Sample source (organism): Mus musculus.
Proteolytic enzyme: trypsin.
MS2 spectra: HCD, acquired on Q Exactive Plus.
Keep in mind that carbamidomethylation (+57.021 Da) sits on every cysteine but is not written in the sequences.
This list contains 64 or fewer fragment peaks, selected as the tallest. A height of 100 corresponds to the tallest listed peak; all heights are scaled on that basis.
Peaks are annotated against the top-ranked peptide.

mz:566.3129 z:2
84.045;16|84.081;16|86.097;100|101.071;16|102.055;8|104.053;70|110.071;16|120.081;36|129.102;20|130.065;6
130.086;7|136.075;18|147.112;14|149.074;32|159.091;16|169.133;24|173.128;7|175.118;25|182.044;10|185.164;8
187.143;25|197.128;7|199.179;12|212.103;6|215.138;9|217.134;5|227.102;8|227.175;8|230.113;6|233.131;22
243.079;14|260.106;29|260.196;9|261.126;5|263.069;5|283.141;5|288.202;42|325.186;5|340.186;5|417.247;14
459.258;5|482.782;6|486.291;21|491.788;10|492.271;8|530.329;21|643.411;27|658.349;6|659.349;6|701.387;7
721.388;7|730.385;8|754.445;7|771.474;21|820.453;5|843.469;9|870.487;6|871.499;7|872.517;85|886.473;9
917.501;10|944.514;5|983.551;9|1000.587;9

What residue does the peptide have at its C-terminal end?
Arginine, written R.

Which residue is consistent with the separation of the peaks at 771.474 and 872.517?
It works out to 101.043, which fits threonine (T) (residue mass 101.048).

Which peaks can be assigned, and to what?
175.118 y1 +R | 288.202 y2 +L | 417.247 y3 +E | 530.329 y4 +L | 643.411 y5 +L | 771.474 y6 +Q | 872.517 y7 +T | 1000.587 y8 +Q | 260.106 b2 +MQ | 754.445 y6-NH3 | 983.551 y8-NH3 | 491.788 y8-H2O^2 | 243.079 b2-NH3 | 199.179 internal LL-CO | 212.103 internal QT-H2O | 227.175 internal LL | 230.113 internal QT | 84.045 Imm-E-H2O | 86.097 Imm-L/I | 101.071 Imm-Q | 102.055 Imm-E | 104.053 Imm-M

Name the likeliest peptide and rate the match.
MQTQLLELR (0.99)

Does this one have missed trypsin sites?
Missed cleavages: none.

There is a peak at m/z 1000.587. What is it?
The signal at m/z 1000.587 corresponds to y8, namely the last 8 residues (QTQLLELR), charge 1+.